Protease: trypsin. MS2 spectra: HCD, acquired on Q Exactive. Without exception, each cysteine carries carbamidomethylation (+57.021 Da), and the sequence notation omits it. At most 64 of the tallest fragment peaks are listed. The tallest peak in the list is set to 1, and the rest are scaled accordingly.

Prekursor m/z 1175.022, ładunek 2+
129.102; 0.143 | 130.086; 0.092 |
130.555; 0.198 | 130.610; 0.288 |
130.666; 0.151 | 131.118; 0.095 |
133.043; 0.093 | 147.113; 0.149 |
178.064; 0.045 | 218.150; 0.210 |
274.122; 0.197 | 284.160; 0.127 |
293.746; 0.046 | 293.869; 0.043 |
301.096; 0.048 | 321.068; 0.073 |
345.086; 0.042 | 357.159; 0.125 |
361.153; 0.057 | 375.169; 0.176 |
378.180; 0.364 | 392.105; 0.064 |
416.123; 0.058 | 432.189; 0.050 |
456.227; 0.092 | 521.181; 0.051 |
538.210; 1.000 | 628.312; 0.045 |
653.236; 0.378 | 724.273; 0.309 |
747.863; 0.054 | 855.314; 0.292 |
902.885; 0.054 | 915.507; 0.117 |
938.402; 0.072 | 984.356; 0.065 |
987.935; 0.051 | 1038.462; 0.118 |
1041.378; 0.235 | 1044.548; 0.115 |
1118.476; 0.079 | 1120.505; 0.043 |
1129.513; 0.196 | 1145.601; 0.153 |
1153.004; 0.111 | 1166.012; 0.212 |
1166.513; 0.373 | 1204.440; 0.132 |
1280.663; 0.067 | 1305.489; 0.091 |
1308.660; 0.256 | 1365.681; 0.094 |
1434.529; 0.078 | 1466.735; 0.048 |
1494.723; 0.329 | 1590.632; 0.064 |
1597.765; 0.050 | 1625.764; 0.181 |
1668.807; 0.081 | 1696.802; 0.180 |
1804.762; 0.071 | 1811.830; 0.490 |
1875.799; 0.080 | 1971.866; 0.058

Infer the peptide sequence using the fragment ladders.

Precursor m/z 1175.022 at 2+ works out to 2348.029 Da neutral mass.

y-ion series, C-terminus onward, starting at 19.018 (water plus a proton):
y1 147.113: +128.095 = K
y2 218.150: +71.037 = A
y3 378.180: +160.030 = C(+57.02)
y4 538.210: +160.030 = C(+57.02)
y5 653.236: +115.026 = D
y6 724.273: +71.037 = A
y7 855.314: +131.041 = M
y8 984.356: +129.042 = E
y9 1041.378: +57.022 = G
y10 1204.440: +163.062 = Y
y11 1305.489: +101.049 = T
y12 1434.529: +129.040 = E
y13 1590.632: +156.103 = R
y15 1804.762: +214.130 = a gap that fits L/I + T (order open)
y16 1875.799: +71.037 = A
Subtracting the last y ion from MH+: 473.24 = a gap, left open

b-ion ladder, read starting at the N-terminus, from a single proton (1.007):
b2 274.122: +273.115 = a gap that fits C(+57.02) + L/I, or S + W (order open)
b3 375.169: +101.047 = T
b ion 915.507: +540.338 = a gap, left open
b ion 1044.548: +129.041 = E
b ion 1145.601: +101.053 = T
b ion 1308.660: +163.059 = Y
b ion 1365.681: +57.021 = G
b ion 1494.723: +129.042 = E
b ion 1625.764: +131.041 = M
b ion 1696.802: +71.038 = A
b ion 1811.830: +115.028 = D
b ion 1971.866: +160.036 = C(+57.02)
The whole peptide (MH+ - H2O) lies 359.16 above the last b ion, matching a gap, left open

Given the precursor mass, the b ion at 375.169 and the y ion at 1875.799 break bonds that are 99.08 apart: V

The steps fix <273.115>TVA<214.130>RETYGEMADCCAK, where a mass stands for residues that they leave open.

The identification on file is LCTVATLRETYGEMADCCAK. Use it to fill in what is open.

LC(cam) accounts for the 273.115 gap (calc. 273.115).
TL accounts for the 214.130 gap (calc. 214.132).
The peptide's calculated mass is 2348.027 Da.

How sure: very strong, 99%
Assignments: 129.10: y1-H2O | 130.09: y1-NH3 | 133.04: Imm-C(cam) | 147.11: y1 | 218.15: y2 | 274.12: b2 | 321.07: internal-CC | 357.16: b3-H2O | 361.15: y3-NH3 | 375.17: b3 | 378.18: y3 | 392.11: internal-CCA | 432.19: internal-CTVA | 456.23: b4-H2O | 521.18: y4-NH3 | 538.21: y4 | 628.31: b6-H2O | 653.24: y5 | 724.27: y6 | 747.86: b13++ | 855.31: y7 | 902.89: y15++ | 915.51: b8 | 938.40: y16++ | 984.36: y8 | 987.94: y17++ | 1038.46: y18++ | 1041.38: y9 | 1044.55: b9 | 1118.48: y19++ | 1145.60: b10 | 1166.01: parent-H2O++ | 1166.51: parent-NH3++ | 1204.44: y10 | 1280.66: a11 | 1305.49: y11 | 1308.66: b11 | 1365.68: b12 | 1434.53: y12 | 1466.74: a13 | 1494.72: b13 | 1590.63: y13 | 1597.77: a14 | 1625.76: b14 | 1668.81: a15 | 1696.80: b15 | 1804.76: y15 | 1811.83: b16 | 1875.80: y16 | 1971.87: b17